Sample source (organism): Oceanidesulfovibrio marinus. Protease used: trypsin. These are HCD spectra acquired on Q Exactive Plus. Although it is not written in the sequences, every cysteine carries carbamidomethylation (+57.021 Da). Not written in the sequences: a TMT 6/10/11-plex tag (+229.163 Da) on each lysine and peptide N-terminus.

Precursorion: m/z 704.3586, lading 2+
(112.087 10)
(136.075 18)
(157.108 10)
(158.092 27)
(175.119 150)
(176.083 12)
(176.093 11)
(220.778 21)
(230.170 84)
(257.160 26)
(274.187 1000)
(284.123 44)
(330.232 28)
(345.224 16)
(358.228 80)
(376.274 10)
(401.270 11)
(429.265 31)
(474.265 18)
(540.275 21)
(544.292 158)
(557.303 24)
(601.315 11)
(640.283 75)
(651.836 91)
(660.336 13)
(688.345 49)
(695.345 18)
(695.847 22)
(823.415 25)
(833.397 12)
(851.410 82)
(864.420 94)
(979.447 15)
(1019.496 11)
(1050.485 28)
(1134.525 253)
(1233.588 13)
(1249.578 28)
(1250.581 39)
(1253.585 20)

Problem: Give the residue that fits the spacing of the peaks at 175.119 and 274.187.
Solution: Taking the difference yields 99.068, in agreement with valine (V), residue mass 99.068.

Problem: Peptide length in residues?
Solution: The peptide is 11 residues long.

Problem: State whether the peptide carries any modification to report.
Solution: No modification to report.

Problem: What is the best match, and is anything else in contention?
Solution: QADGSYPADVR
How sure: 0.99
Other possibilities: none

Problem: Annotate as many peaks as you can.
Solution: 175.119 (y1), 274.187 (y2), 557.303 (y5), 864.420 (y8), 979.447 (y9), 1050.485 (y10), 358.228 (b1), 429.265 (b2), 544.292 (b3), 601.315 (b4), 688.345 (b5), 851.410 (b6), 1019.496 (b8), 1134.525 (b9), 1233.588 (b10), 157.108 (y1-H2O), 158.092 (y1-NH3), 257.160 (y2-NH3), 540.275 (y5-NH3), 833.397 (b6-H2O), 330.232 (a1), 401.270 (a2), 823.415 (a6), 695.345 (parent-H2O^2+), 695.847 (parent-NH3^2+), 284.123 (internal-PAD), 112.087 (imm R-NH3), 136.075 (imm Y), 230.170 (whole tag)

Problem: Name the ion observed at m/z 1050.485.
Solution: That's y10 at m/z 1050.485, in other words the last 10 residues (ADGSYPADVR), charge 1+.

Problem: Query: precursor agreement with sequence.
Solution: The expected m/z is 704.3569, making the error +2.4 ppm.

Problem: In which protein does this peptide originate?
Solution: HAMP domain-containing protein (E8L03_06465, A0ABX6NE57), residues 152 to 162 (other genes whose proteins hold it: 1).